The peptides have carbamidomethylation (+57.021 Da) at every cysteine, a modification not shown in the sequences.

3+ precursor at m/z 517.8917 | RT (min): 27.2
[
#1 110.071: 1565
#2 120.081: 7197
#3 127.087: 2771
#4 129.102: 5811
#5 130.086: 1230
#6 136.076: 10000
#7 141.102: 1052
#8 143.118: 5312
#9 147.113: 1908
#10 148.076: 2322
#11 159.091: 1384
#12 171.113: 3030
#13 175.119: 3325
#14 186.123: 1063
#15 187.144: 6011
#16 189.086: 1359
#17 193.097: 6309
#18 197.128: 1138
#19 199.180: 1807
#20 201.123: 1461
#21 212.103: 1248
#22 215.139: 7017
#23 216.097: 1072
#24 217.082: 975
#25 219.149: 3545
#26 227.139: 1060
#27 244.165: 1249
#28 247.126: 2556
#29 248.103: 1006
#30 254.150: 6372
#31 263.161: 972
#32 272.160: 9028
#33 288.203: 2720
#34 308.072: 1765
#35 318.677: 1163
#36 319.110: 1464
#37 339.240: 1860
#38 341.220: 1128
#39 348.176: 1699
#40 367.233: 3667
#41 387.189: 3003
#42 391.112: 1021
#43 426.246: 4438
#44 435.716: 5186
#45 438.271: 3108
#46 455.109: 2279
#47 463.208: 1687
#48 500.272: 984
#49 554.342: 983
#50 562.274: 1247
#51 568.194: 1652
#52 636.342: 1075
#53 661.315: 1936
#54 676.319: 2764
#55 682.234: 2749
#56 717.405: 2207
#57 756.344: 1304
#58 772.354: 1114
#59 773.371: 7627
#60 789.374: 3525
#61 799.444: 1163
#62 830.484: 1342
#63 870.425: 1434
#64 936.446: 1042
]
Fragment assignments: 175.119 is y1+; 463.208 is y3+; 562.274 is y4+; 676.319 is y5+; 773.371 is y6+; 387.189 is y6++; 870.425 is y7+; 435.716 is y7++; 308.072 is b2+; 455.109 is b3+; 568.194 is b4+; 682.234 is b5+; 756.344 is y6-NH3+; 391.112 is b3-CH4SO+
ID: CM[Oxidation]M[Oxidation]LNPPNVCQR (confidence 99%)
Elemental formula: C60H102N20O20S4; Intensity explained: 21%; Cleavages seen: 9 of 11; Order not shown by the fragments: C1-M2, C10-Q11

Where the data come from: The proteins had been digested by trypsin. Instrument: Q Exactive; fragmentation: HCD.